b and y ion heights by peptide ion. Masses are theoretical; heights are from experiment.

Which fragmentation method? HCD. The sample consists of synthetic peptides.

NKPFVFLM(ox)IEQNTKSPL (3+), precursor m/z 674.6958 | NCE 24
132.102:10 [y1] / 229.155:100 [y2]
243.145:14 [b2] / 316.187:18 [y3]
367.205:3 [b6++] / 394.219:3 [y7++]
423.747:6 [b7++] / 444.282:6 [y4]
458.740:2 [y8++] / 487.266:3 [b4]
497.265:21 [b8++] / 515.282:4 [y9++]
545.329:5 [y5] / 553.807:6 [b9++]
586.335:16 [b5] / 588.800:3 [y10++]
618.328:8 [b10++] / 645.342:2 [y11++]
659.372:12 [y6] / 682.358:3 [b11++]
733.403:14 [b6] / 739.379:6 [b12++]
787.431:14 [y7] / 789.903:8 [b13++]
846.487:11 [b7] / 853.950:8 [b14++]
890.471:10 [y15++] / 897.466:53 [b15++]
916.473:12 [y8] / 993.523:17 [b8]
1029.557:8 [y9] / 1106.607:3 [b9]
1176.593:3 [y10] / 1235.649:4 [b10]

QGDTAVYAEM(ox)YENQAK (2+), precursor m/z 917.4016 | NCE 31
147.113:8 [y1] / 186.087:10 [b2]
218.150:14 [y2] / 301.114:37 [b3]
346.208:11 [y3] / 402.162:10 [b4]
460.251:39 [y4] / 473.199:31 [b5]
572.267:23 [b6] / 589.294:21 [y5]
631.772:3 [y10++] / 735.331:8 [b7]
752.357:28 [y6] / 806.368:2 [b8]
899.393:33 [y7] / 1028.435:38 [y8]
1082.446:4 [b10] / 1099.472:66 [y9]
1245.509:8 [b11] / 1262.536:100 [y10]
1361.604:32 [y11] / 1432.641:8 [y12]
1533.689:3 [y13]

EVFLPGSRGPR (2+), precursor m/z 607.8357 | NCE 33
175.119:20 [y1] / 229.118:62 [b2]
272.172:2 [y2] / 329.193:9 [y3]
363.704:44 [y7++] / 376.187:57 [b3]
420.246:16 [y8++] / 489.271:5 [b4]
493.780:29 [y9++] / 543.314:43 [y10++]
629.348:5 [y6] / 726.401:100 [y7]
839.485:13 [y8] / 886.478:4 [b8]
986.553:16 [y9] / 1040.552:5 [b10]

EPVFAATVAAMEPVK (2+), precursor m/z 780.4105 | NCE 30
147.113:38 [y1] / 227.103:14 [b2]
246.181:10 [y2] / 326.171:15 [b3]
343.234:62 [y3] / 472.277:13 [y4]
473.239:12 [b4] / 544.277:8 [b5]
603.317:15 [y5] / 674.354:25 [y6]
745.391:59 [y7] / 844.460:36 [y8]
945.507:68 [y9] / 1016.544:100 [y10]
1087.582:76 [y11] / 1234.650:54 [y12]
1333.718:9 [y13]

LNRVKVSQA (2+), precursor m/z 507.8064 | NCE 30
218.114:33 [y2] / 228.134:7 [b2]
305.146:43 [y3] / 355.737:17 [b6++]
384.235:30 [b3] / 399.253:18 [b7++]
404.214:9 [y4] / 451.264:13 [y8++]
463.283:46 [b8++] / 483.304:24 [b4]
532.309:11 [y5] / 611.399:61 [b5]
631.377:15 [y6] / 710.467:100 [b6]
797.499:42 [b7]

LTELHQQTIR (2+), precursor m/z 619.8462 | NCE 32
175.119:38 [y1] / 215.139:22 [b2]
288.203:9 [y2] / 344.182:27 [b3]
389.251:12 [y3] / 391.717:62 [y6++]
448.259:32 [y7++] / 457.266:9 [b4]
512.780:20 [y8++] / 517.309:22 [y4]
563.304:43 [y9++] / 594.325:16 [b5]
645.368:83 [y5] / 782.427:100 [y6]
895.511:31 [y7] / 1024.553:34 [y8]

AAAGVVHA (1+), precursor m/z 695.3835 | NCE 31
227.114:100 [y2] / 271.140:18 [b4]
326.182:38 [y3] / 370.208:43 [b5]
469.277:15 [b6] / 482.272:7 [y5]
553.309:8 [y6] / 606.336:25 [b7]
624.346:5 [y7]

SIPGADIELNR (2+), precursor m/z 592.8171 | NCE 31
175.119:1 [y1] / 201.123:3 [b2]
289.162:1 [y2] / 402.246:3 [y3]
426.235:1 [b5] / 492.759:100 [y9++]
531.289:8 [y4] / 644.373:10 [y5]
759.400:8 [y6] / 830.437:8 [y7]
887.458:23 [y8] / 984.511:20 [y9]

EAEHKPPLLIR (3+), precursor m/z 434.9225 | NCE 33
175.119:46 [y1] / 201.087:8 [b2]
288.203:30 [y2] / 306.216:18 [y5++]
346.672:2 [b6++] / 354.742:43 [y6++]
395.198:8 [b7++] / 401.287:100 [y3]
418.789:9 [y7++] / 467.188:3 [b4]
487.319:9 [y8++] / 514.371:54 [y4]
587.359:4 [y10++] / 595.283:7 [b5]
611.424:84 [y5] / 692.336:2 [b6]
708.477:78 [y6] / 836.572:7 [y7]

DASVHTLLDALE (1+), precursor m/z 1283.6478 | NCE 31
510.231:66 [b5] / 611.278:100 [b6]
724.362:66 [b7] / 837.446:45 [b8]
911.483:23 [y8] / 952.473:82 [b9]
1023.511:68 [b10] / 1136.595:28 [b11]

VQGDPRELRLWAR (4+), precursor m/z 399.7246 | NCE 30
175.119:3 [y1] / 228.134:6 [b2]
399.572:100 [y9+++] / 400.183:3 [b4]
407.756:10 [y6++] / 432.235:3 [y3]
472.277:2 [y7++] / 499.608:7 [y12+++]
545.319:2 [y4]

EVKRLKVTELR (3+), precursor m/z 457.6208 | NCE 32
175.119:38 [y1] / 229.118:3 [b2]
288.203:60 [y2] / 417.246:19 [y3]
477.808:2 [b8++] / 507.825:17 [y8++]
518.293:100 [y4] / 571.872:69 [y9++]
617.362:58 [y5] / 621.406:13 [y10++]
626.398:8 [b5] / 745.457:9 [y6]
754.493:4 [b6] / 858.541:5 [y7]

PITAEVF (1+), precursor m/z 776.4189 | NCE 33
166.086:7 [y1] / 211.144:47 [b2]
265.155:6 [y2] / 312.192:79 [b3]
383.229:51 [b4] / 512.271:100 [b5]
611.340:25 [b6]